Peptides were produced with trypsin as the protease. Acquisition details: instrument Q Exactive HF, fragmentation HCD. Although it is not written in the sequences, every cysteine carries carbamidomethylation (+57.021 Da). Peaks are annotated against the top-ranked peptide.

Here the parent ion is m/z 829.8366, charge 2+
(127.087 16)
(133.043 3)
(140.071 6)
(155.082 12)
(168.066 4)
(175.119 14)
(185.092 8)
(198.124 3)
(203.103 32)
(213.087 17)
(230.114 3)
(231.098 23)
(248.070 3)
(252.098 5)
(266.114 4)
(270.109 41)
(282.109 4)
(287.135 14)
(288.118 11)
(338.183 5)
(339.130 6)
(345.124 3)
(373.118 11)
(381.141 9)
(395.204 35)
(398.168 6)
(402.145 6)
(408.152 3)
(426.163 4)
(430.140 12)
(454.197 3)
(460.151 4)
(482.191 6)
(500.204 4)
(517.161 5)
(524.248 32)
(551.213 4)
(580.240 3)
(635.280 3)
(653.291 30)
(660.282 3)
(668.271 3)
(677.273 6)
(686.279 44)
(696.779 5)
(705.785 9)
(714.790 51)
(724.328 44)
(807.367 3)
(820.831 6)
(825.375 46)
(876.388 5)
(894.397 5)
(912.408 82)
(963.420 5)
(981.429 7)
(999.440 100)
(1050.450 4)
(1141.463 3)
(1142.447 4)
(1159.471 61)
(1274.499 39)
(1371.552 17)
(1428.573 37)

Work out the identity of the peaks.
999.440: y9+ | 912.408: y8+ | 1159.471: y10+ | 714.790: y13++ | 825.375: y7+ | 686.279: y12++ | 724.328: y6+ | 270.109: b3-H2O+ | 1274.499: y11+ | 1428.573: y13+ | 395.204: y3+ | 524.248: y4+ | 203.103: a2+ | 653.291: y5+ | 231.098: b2+ | 213.087: b2-H2O+ | 1371.552: y12+ | 127.087: internal-GP-CO | 175.119: y1+ | 155.082: internal-GP | 430.140: internal-GPDC | 373.118: internal-PDC | 288.118: b3+ | 705.785: y13-H2O++ | 981.429: y9-H2O+ | 482.191: b5-H2O+ | 820.831: parent-H2O++ | 677.273: y12-H2O++ | 894.397: y8-H2O+ | 338.183: y2+ | 500.204: b5+ | 1142.447: y10-NH3+ | 460.151: internal-PDCS | 1141.463: y10-H2O+ | 580.240: y10++ | 133.043: immonium C(cam) | 248.070: internal-CS | 807.367: y7-H2O+ | 635.280: y5-H2O+

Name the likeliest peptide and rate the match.
TEGPDCSSTAEEGYR (confidence 0.99)

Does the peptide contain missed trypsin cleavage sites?
No, none.